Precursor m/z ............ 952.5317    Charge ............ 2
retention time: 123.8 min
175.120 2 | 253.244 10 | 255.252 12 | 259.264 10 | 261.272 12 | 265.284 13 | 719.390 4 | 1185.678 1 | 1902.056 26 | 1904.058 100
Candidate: (tmtpro)-EAVDPQQAAFVVIGR 60%
Measured neutral mass: 1903.049 Da
Ion assignments: 175.120 is y1, 719.390 is b4, 1185.678 is y11, 1904.058 is precursor

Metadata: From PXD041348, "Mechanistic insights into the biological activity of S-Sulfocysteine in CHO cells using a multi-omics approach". The analysed material came from Cricetulus griseus. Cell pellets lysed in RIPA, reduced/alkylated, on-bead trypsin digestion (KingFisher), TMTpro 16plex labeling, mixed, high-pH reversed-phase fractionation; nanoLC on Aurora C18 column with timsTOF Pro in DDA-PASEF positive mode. Sample details: run type: fraction series; strain: CHO-K1 GS; material: cells; extract: tryptic peptides, high pH reversed-phase fraction; fraction: fraction 2. Digestion: trypsin. Measured on timsTOF Pro.